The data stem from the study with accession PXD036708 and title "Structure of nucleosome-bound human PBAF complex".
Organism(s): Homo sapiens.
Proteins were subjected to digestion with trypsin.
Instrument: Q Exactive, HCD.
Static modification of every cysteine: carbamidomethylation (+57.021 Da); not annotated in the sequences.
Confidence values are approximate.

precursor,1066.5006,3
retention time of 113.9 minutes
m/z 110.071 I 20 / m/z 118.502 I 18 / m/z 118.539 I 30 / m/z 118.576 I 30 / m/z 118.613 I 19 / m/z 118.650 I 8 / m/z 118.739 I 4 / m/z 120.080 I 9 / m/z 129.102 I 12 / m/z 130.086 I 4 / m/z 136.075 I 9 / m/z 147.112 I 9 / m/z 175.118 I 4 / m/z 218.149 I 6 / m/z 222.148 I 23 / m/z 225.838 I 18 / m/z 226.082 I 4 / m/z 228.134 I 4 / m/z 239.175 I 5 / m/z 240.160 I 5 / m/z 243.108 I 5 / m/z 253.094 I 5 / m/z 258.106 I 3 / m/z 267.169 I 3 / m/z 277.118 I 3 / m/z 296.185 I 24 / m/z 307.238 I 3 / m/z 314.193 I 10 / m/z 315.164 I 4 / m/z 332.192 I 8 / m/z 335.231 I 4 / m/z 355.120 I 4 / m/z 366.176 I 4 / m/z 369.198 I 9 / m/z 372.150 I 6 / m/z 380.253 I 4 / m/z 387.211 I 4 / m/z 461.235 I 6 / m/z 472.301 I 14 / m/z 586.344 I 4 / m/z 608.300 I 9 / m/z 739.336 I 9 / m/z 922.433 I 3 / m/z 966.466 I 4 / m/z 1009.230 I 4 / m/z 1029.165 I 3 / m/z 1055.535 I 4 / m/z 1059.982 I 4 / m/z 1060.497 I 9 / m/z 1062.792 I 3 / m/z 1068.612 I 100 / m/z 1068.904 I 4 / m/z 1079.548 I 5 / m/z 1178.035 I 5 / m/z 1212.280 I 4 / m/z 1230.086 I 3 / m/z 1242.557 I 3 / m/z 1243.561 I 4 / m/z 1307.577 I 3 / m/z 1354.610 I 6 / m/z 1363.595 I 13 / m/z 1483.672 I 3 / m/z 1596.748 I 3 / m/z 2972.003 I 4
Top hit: TKLKN(deam)QEYETLDHLECDLNLMFENAK (leaning)
Peak labels:
| m/z | ion |
|---|---|
| 110.071 | immonium H |
| 129.102 | y1-H2O+ |
| 120.080 | immonium F |
| 608.300 | y5+ |
| 147.112 | y1+ |
| 1060.497 | p-H2O+++ |
| 739.336 | y6+ |
| 136.075 | immonium Y |
| 332.192 | y3+ |
| 461.235 | y4+ |
| 1354.610 | y11+ |
| 218.149 | y2+ |
| 1178.035 | y19++ |
| 1079.548 | y9+ |
| 130.086 | y1-NH3+ |
| 315.164 | y3-NH3+ |
| 966.466 | y8+ |
| 1059.982 | b17++ |
| 366.176 | int. LDH |
| 1242.557 | y20++ |
| 1596.748 | y13+ |
| 1483.672 | y12+ |
| 1230.086 | b20++ |